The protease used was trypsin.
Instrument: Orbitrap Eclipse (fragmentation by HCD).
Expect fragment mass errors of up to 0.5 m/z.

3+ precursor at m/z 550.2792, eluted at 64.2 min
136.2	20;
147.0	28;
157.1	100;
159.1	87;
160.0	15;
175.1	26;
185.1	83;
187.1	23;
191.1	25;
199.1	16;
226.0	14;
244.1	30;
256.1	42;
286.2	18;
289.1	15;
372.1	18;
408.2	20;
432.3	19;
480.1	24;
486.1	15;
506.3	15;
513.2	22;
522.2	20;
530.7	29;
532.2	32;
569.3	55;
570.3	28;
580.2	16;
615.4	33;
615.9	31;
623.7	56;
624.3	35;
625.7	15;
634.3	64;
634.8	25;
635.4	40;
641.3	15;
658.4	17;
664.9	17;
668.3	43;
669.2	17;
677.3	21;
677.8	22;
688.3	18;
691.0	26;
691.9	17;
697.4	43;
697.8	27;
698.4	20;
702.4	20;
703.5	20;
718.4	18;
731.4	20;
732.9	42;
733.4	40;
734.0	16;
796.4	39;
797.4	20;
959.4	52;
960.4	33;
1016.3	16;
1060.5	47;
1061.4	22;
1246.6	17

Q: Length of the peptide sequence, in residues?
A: Residues: 13.

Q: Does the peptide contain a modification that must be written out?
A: None.

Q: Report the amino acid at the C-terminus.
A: Arginine, symbol R.

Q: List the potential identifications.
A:
  ALAFWTYQVHQER - 0.99

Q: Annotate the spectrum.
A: 157.1 -> a2 or y1-H2O; 159.1 -> W immonium; 175.1 -> y1; 185.1 -> b2; 256.1 -> b3; 432.3 -> y3; 480.1 -> y7++; 530.7 -> y8++; 569.3 -> y4; 623.7 -> y9++; 668.3 -> y5; 669.2 -> y5 M+1; 688.3 -> y10-H2O++; 697.4 -> y10++; 732.9 -> y11++; 796.4 -> y6; 797.4 -> y6 M+1; 959.4 -> y7; 960.4 -> y7 M+1; 1060.5 -> y8; 1061.4 -> y8 M+1; 1246.6 -> y9

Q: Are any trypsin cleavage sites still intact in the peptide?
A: Zero missed sites.